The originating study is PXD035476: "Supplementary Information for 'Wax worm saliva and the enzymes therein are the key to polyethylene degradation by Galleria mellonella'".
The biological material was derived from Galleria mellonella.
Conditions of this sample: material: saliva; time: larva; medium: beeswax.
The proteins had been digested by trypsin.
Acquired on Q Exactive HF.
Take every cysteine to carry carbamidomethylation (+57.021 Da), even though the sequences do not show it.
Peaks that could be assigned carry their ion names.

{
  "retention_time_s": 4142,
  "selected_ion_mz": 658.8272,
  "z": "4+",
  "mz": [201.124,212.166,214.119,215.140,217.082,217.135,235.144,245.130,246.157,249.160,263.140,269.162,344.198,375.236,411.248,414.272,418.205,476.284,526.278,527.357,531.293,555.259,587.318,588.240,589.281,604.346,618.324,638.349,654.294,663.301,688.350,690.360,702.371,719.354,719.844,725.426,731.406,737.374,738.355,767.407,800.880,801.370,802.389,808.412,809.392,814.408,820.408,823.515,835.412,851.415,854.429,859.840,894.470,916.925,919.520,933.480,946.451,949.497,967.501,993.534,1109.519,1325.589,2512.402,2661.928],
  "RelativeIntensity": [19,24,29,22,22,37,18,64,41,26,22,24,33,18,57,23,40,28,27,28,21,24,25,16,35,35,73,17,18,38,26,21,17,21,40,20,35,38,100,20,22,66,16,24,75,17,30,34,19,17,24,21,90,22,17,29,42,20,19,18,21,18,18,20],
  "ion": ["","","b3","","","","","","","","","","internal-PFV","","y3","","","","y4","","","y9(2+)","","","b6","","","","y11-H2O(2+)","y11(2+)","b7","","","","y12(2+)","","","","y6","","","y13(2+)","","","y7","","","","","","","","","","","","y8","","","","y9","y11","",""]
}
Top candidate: VGGMPFVLMVYISEYHAPN[Deamidated]DVHR (0.95)
Modified residues: deamidation on N19; Molecular formula: C120H178N30O33S2; Mass error: +6.9 ppm; Matched intensity: 33%; Backbone bonds with an ion: 12 of 22; Precursor neutral mass: 2631.280 Da; Stretches of unproven order: V1-G3, M4-F6, L8-V10, S13-E14, P18-N19, V21-R23